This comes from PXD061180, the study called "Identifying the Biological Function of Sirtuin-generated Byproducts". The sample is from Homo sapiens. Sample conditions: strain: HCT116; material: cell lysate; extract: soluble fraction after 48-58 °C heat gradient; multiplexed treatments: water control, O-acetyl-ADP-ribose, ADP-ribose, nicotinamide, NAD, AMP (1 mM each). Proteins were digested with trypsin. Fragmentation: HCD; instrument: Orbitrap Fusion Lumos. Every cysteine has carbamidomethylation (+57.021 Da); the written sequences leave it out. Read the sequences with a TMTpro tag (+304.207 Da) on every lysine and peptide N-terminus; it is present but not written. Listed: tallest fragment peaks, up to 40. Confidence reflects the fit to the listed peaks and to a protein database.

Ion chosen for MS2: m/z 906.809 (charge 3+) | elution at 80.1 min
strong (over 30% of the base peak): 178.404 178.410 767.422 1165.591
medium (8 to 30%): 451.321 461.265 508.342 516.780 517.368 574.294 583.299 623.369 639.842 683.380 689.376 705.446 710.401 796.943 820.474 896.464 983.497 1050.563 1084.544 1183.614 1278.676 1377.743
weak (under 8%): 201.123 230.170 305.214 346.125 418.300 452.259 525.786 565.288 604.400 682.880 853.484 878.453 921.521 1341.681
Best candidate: LVSTDTEDIVSAVTSEGSDGK
Estimated probability: 0.99
PTMs: only the fixed ones
Matched intensity: 61%
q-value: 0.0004
Species: Homo sapiens
Fragment matches: int(VT) = 201.123, cleaved tag = 305.214, int(DTE) = 346.125, b1 = 418.300, y1 = 451.321, y2 = 508.342, b2 = 517.368, y9-H2O²⁺ = 583.299, b3 = 604.400, y3 = 623.369, b4 = 705.446, y4 = 710.401, y5 = 767.422, b5 = 820.474, y6-H2O = 878.453, y6 = 896.464, b6 = 921.521, y7 = 983.497, b7 = 1050.563, y8 = 1084.544, b8 = 1165.591, y9 = 1183.614, b9 = 1278.676, y11 = 1341.681, b10 = 1377.743